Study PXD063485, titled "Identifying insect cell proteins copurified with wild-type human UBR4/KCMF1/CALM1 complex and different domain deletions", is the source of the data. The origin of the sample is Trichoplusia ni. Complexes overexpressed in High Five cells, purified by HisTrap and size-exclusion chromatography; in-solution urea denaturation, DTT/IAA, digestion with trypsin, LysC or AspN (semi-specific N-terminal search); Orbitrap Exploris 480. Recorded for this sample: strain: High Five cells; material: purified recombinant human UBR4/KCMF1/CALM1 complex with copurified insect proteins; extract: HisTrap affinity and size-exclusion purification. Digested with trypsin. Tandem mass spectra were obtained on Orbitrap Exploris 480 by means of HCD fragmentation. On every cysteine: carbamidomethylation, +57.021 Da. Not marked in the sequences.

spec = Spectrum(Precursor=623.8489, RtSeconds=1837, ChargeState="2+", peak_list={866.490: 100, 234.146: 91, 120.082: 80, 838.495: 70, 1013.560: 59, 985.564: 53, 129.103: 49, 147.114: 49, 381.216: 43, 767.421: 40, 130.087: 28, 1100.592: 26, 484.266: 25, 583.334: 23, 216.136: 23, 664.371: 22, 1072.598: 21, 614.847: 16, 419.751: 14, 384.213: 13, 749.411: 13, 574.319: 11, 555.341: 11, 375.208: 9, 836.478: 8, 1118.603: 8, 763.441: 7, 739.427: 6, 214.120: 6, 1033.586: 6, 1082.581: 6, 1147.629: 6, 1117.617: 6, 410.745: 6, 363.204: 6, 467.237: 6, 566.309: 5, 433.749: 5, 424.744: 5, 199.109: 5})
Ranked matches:
* VNNRVPSVFSK	near certain
Modifications: none; Molecular formula: C55H91N17O16; Error: +0.2 ppm; Bond coverage: 8 of 10; Taxon: Trichoplusia ni; Neutral mass: 1245.683 Da; Order not fixed by the main ion series: N3-R4, P6-S7
Matched peaks: 120.082: imm. F, 129.103: y1-H2O+, 130.087: y1-NH3+, 147.114: y1+, 214.120: b2+, 216.136: y2-H2O+, 234.146: y2+, 363.204: y3-H2O+, 375.208: b7-H2O++, 381.216: y3+, 384.213: b7++, 424.744: b8-H2O++, 433.749: b8++, 467.237: b4-NH3+, 484.266: b4+, 555.341: a5+, 566.309: b5-NH3+, 574.319: y10++, 583.334: b5+, 614.847: parent-H2O++, 664.371: y6+, 739.427: a7+, 749.411: b7-H2O+, 763.441: y7+, 767.421: b7+, 838.495: a8+, 866.490: b8+, 985.564: a9+, 1013.560: b9+, 1033.586: y9+, 1072.598: a10+, 1082.581: b10-H2O+, 1100.592: b10+, 1147.629: y10+